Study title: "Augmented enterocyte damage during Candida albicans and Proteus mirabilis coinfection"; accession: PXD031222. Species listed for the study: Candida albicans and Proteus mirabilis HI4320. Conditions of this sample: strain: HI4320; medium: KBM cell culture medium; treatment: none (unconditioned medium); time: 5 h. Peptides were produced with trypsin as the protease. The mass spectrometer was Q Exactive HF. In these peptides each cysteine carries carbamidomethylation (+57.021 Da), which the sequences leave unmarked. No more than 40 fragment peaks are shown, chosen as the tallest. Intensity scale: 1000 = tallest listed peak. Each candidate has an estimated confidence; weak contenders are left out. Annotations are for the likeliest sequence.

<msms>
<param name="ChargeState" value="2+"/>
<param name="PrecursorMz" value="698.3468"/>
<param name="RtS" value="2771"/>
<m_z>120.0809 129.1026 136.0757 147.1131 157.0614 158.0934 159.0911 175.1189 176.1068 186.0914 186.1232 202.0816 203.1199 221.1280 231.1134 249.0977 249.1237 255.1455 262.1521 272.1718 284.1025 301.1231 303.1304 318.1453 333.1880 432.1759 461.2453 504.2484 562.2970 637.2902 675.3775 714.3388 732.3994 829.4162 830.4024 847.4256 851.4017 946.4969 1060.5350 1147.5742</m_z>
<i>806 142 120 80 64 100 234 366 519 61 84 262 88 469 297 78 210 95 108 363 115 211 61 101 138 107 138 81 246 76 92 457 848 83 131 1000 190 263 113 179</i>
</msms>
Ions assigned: 175.1189 -> y1; 262.1521 -> y2; 333.1880 -> y3; 461.2453 -> y4; 562.2970 -> y5; 675.3775 -> y6; 732.3994 -> y7; 847.4256 -> y8; 946.4969 -> y9; 1060.5350 -> y10; 1147.5742 -> y11; 249.1237 -> b2; 158.0934 -> y1-NH3; 829.4162 -> y8-H2O; 830.4024 -> y8-NH3; 231.1134 -> b2-H2O; 318.1453 -> b3-H2O; 221.1280 -> a2; 202.0816 -> int(SN); 303.1304 -> int(TSN); 120.0809 -> immonium F
Likeliest peptide: FTSNVN[+0.9840]GLTQASR (99%)
Precursor mass error: +0.0 ppm
Matched intensity: 66%
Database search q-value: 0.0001
Neutral mass: 1394.679 Da